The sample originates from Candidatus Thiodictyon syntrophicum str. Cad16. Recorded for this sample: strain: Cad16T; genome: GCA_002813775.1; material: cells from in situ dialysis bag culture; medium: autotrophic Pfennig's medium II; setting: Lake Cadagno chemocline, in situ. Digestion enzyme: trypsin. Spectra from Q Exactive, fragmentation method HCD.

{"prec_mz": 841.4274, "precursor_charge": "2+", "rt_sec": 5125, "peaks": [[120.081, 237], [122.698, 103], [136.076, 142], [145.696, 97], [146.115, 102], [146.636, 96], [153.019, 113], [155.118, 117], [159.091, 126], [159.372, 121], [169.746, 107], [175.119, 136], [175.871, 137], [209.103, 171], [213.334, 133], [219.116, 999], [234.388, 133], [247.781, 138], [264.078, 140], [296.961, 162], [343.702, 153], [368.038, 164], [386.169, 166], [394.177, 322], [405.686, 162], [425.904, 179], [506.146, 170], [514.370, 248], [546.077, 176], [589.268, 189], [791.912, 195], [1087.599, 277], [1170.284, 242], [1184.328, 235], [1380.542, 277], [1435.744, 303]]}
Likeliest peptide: M[Oxidation]VFSNTELDDLIIR
Confidence in the match: highly likely, 90%
Close rivals: none in contention
Molecular formula: C73H120N18O25S
Matched intensity: 36%
Backbone bonds with an ion: 5 of 13
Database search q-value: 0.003
Species: Candidatus Thiodictyon
Order not fixed by the main ion series: M1-V2, S4-N5, T6-D10
Peak identities: 120.081 = imm F, 175.119 = y1, 219.116 = a2, 394.177 = b3, 514.370 = y4, 1087.599 = y9, 1435.744 = y12